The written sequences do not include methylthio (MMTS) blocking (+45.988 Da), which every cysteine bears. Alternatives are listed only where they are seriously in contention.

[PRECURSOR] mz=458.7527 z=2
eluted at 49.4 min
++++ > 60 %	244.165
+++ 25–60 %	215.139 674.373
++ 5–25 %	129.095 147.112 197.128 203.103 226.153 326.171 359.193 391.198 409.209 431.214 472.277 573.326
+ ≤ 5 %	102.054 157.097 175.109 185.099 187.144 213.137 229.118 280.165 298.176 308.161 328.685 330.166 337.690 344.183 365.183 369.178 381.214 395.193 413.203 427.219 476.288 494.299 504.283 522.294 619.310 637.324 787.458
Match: ELTTIDPK
Certainty: 0.80
Other contenders: EITTIDPK [0.15]
Ion assignments for the leading candidate: 102.054 a1, 147.112 y1, 175.109 TT-CO internal, 203.103 TT internal, 215.139 a2, 226.153 y2-H2O, 229.118 ID internal, 244.165 y2, 326.171 b3-H2O, 328.685 y6-H2O++, 330.166 TID internal, 337.690 y6++, 344.183 b3, 359.193 y3, 427.219 b4-H2O, 431.214 TTID internal, 472.277 y4, 573.326 y5, 674.373 y6, 787.458 y7

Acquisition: The sample is from Heligmosomoides polygyrus bakeri. Sample details: material: excretory-secretory products; time: L4 stage (6 days post infection). Peptides were produced with trypsin as the protease. For these measurements the instrument was LTQ Orbitrap Elite.